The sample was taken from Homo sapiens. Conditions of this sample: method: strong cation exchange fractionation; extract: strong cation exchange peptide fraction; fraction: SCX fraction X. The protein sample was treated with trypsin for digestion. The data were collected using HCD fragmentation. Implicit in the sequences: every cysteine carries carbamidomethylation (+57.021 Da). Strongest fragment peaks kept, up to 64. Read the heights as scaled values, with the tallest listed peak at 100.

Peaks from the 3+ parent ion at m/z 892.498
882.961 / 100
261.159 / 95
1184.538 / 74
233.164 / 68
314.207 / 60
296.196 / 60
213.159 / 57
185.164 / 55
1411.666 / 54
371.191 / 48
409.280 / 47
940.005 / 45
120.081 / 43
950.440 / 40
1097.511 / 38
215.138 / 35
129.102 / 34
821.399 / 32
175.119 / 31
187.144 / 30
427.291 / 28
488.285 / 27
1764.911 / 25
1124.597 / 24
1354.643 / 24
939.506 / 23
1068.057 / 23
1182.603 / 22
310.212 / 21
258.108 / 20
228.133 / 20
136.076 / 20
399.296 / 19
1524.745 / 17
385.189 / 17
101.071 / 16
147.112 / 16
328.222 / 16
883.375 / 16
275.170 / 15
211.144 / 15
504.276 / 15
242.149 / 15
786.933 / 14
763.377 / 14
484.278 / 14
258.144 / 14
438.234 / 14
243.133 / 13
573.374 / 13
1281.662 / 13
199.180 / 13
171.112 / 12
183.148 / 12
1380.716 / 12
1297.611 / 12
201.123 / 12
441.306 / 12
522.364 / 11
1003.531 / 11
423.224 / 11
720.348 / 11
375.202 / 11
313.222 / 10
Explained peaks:
101.071 imm(Q)
129.102 y1-H2O
136.076 imm(Y)
147.112 y1
185.164 a2
213.159 b2
258.144 y2-NH3
275.170 y2
296.196 b3-H2O
310.212 int(LTI-H2O)
314.207 b3
328.222 int(LTI)
371.191 int(LEQ)
385.189 int(PGMV)
399.296 a4
409.280 b4-H2O
427.291 b4
438.234 y3
441.306 int(LTIL)
484.278 int(ILEQ)
522.364 b5-H2O
882.961 y16++
939.506 y17++
940.005 y17++ iso1
1003.531 y18++
1068.057 y19++
1124.597 y20++
1182.603 y10
1281.662 y11
1764.911 y16
Top hit: VLTILEQIPGMVVVADKTSELYQK isolated at M+1 [90%]
Theoretical neutral mass: 2673.4663 Da | Share of listed intensity explained: 50% | Backbone bonds with an ion: 12 of 23 | Species: Homo sapiens | Residues whose order the peaks leave open: V1-L2, P9-V13, A15-L21